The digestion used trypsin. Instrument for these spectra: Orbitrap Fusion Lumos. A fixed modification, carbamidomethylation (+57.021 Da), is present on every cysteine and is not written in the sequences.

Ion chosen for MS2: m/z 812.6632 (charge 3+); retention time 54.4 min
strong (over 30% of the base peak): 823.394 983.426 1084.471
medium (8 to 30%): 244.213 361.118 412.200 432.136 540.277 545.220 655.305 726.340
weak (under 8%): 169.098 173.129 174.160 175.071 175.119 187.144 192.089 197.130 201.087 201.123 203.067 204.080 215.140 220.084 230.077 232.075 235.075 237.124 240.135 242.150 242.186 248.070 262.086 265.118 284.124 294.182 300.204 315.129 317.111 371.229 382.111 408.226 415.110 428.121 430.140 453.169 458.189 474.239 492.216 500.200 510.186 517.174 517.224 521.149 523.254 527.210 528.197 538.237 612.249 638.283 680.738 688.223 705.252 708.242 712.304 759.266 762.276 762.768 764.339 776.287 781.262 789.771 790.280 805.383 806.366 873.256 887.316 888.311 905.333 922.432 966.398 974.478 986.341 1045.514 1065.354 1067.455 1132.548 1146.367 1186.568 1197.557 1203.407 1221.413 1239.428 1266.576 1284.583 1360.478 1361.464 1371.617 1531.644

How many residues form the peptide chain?
21 residues.

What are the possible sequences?
SDNDICAECSSLTCPADTTYR
Probability: 99%

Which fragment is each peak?
169.098 is internal PA, 173.129 is internal SL-CO, 175.071 is a2+, 175.119 is y1+, 187.144 is internal LT-CO, 197.130 is internal LT-H2O, 201.087 is internal AE, 201.123 is internal SL, 203.067 is b2+, 204.080 is internal CA-CO, 215.140 is internal LT, 230.077 is internal DN, 232.075 is internal CA, 237.124 is internal TY-CO, 248.070 is internal CS, 262.086 is internal TC, 265.118 is internal TY, 284.124 is internal PAD, 317.111 is b3+, 361.118 is internal CAE, 412.200 is y7++, 415.110 is b4-NH3+, 432.136 is b4+, 458.189 is internal DNDI, 492.216 is y8++, 517.224 is a5+, 521.149 is internal CAEC, 523.254 is y4-NH3+, 527.210 is b5-H2O+, 528.197 is b5-NH3+, 540.277 is y4+, 545.220 is b5+, 638.283 is y5-NH3+, 655.305 is y5+, 688.223 is b6-NH3+, 705.252 is b6+, 726.340 is y6+, 759.266 is b7-NH3+, 776.287 is b7+, 805.383 is y7-H2O+, 806.366 is y7-NH3+, 823.394 is y7+, 887.316 is b8-H2O+, 888.311 is b8-NH3+, 905.333 is b8+, 966.398 is y8-NH3+, 983.426 is y8+, 1065.354 is b9+, 1067.455 is y9-NH3+, 1084.471 is y9+, 1197.557 is y10+, 1221.413 is b11-H2O+, 1239.428 is b11+, 1266.576 is y11-H2O+, 1284.583 is y11+, 1371.617 is y12+, 1531.644 is y13+

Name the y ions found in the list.
y1, y4, y5, y6, y7, y8, y9, y10, y11, y12 and y13.

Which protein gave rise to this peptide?
Galactose/N-acetyl-D-galactosamine lectin heavy subunit 1 (hgl1, P32022), residues 767 to 787 (shared; other genes: 1).

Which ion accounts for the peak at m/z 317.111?
m/z 317.111 = b3+; the first 3 residues (SDN), charge 1+.